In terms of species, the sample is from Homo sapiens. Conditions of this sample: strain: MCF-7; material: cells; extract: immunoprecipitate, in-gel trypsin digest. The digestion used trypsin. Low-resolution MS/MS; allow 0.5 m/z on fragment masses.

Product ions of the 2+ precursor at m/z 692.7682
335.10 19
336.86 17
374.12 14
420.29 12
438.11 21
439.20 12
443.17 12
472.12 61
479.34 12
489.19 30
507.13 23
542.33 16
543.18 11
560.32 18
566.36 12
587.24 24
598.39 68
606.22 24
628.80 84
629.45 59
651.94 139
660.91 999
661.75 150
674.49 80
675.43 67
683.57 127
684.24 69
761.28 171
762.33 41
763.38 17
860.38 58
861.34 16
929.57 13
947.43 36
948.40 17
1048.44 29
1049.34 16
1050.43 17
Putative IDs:
  (+42.01)-M(+15.99)M(+15.99)TSVSSDHC(+57.02)R (confident)
Mods: acetylation on the N-terminus, oxidation on M1, oxidation on M2 and carbamidomethylation on C10; Monoisotopic mass: 1383.5217 Da; Intensity explained: 29%; Bonds covered: 8 of 10; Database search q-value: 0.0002; Protein: Ubiquitin-associated protein 2 (UBAP2, Q5T6F2); Taxon: Homo sapiens; Stretches of unproven order: C10-R11
Assigned peaks: y(6) = 761.28; prec-H2O++ = 683.57; y(10)++ = 598.39; y(3) = 472.12; y(7) = 860.38; y(6) M+1 = 762.33; y(8) = 947.43; y(9) = 1048.44; b(5)-H2O = 606.22; y(4) = 587.24; b(4)-H2O = 507.13; b(3) = 438.11; y(2) = 335.10; y(8) M+1 = 948.40; y(9) M+1 = 1049.34; y(7) M+1 = 861.34